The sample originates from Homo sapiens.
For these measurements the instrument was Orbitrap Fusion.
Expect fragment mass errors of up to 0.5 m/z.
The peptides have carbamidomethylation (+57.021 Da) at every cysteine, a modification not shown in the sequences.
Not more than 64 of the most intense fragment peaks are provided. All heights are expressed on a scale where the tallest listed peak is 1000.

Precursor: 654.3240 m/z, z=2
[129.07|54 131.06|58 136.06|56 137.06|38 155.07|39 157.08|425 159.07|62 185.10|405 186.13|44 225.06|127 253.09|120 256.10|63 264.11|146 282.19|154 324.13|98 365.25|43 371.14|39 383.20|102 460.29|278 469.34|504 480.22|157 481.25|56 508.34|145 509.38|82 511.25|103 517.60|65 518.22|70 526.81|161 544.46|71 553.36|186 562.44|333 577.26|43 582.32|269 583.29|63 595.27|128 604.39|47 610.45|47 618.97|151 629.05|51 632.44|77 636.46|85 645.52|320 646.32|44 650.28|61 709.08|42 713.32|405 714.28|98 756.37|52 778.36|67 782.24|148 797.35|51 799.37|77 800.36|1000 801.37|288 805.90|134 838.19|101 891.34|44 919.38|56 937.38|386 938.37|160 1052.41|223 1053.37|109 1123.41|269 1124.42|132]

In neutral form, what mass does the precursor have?
1306.633 Da, from (m/z − 1.00728) × 2.

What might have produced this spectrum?
ALADHSMAQTPR(+10.01)
Confidence in the match: 99%
Other contenders: -

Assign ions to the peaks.
157.08,a2
185.10,y1 or b2
256.10,b3
264.11,y2-H2O
282.19,y2
365.25,y3-H2O
371.14,b4
383.20,y3
460.29,y8-H2O 2+
469.34,y8 2+
480.22,a5
508.34,b5
511.25,y4
526.81,y9 2+
553.36,y10-H2O 2+ or b11-H2O 2+
562.44,y10 2+ or b11 2+
577.26,b6-H2O
582.32,y5
583.29,y5 isotope
595.27,b6
618.97,y11 2+
645.52,p-H2O 2+
713.32,y6
714.28,y6 isotope
797.35,b8
800.36,y7
801.37,y7 isotope
919.38,y8-H2O
937.38,y8
938.37,y8 isotope
1052.41,y9
1053.37,y9 isotope
1123.41,y10 or b11